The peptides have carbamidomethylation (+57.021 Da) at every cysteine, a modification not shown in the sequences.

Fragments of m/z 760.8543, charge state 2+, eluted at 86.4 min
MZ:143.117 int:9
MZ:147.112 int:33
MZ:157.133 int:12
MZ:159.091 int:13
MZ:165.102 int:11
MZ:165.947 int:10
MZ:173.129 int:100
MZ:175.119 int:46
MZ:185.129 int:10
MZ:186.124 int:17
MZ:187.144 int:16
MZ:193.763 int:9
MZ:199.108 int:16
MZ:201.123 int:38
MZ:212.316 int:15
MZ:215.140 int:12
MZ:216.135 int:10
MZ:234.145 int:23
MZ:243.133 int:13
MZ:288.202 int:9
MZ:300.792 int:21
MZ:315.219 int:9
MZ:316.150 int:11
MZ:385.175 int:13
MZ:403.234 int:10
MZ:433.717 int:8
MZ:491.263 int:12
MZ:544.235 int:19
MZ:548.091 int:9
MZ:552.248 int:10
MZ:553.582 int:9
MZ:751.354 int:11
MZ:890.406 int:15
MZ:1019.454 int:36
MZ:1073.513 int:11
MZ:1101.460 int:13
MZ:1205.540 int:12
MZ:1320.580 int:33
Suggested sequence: SIDSVEDHFAWSK
How sure: firm
Precursor error: -0.2 ppm | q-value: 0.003 | Protein match: Peroxiredoxin-6 (Prdx6, O35244) | Protein positions: 72-84 | Neutral mass: 1519.694 Da | Residues the ladder does not order: S1-I2, S4-V5, D7-F9, A10-W11
Ion assignments:
MZ:143.117 int:9 ann:?
MZ:147.112 int:33 ann:y1
MZ:157.133 int:12 ann:?
MZ:159.091 int:13 ann:immonium W
MZ:165.102 int:11 ann:?
MZ:165.947 int:10 ann:?
MZ:173.129 int:100 ann:a2
MZ:175.119 int:46 ann:?
MZ:185.129 int:10 ann:?
MZ:186.124 int:17 ann:?
MZ:187.144 int:16 ann:?
MZ:193.763 int:9 ann:?
MZ:199.108 int:16 ann:?
MZ:201.123 int:38 ann:b2
MZ:212.316 int:15 ann:?
MZ:215.140 int:12 ann:?
MZ:216.135 int:10 ann:y2-H2O
MZ:234.145 int:23 ann:y2
MZ:243.133 int:13 ann:?
MZ:288.202 int:9 ann:?
MZ:300.792 int:21 ann:?
MZ:315.219 int:9 ann:?
MZ:316.150 int:11 ann:b3
MZ:385.175 int:13 ann:b4-H2O
MZ:403.234 int:10 ann:?
MZ:433.717 int:8 ann:?
MZ:491.263 int:12 ann:y4
MZ:544.235 int:19 ann:?
MZ:548.091 int:9 ann:?
MZ:552.248 int:10 ann:?
MZ:553.582 int:9 ann:?
MZ:751.354 int:11 ann:?
MZ:890.406 int:15 ann:y7
MZ:1019.454 int:36 ann:y8
MZ:1073.513 int:11 ann:?
MZ:1101.460 int:13 ann:?
MZ:1205.540 int:12 ann:y10
MZ:1320.580 int:33 ann:y11

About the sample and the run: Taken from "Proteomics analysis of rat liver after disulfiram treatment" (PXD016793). The sample was sourced from Rattus norvegicus. Recorded for this sample: strain: Sprague-Dawley; material: liver; treatment: none (standard diet alone); dose: 0 mg/kg body weight; medium: standard diet; time: 12 weeks. Digest: trypsin. The fragmentation method was HCD, and the measurements were made on Q Exactive.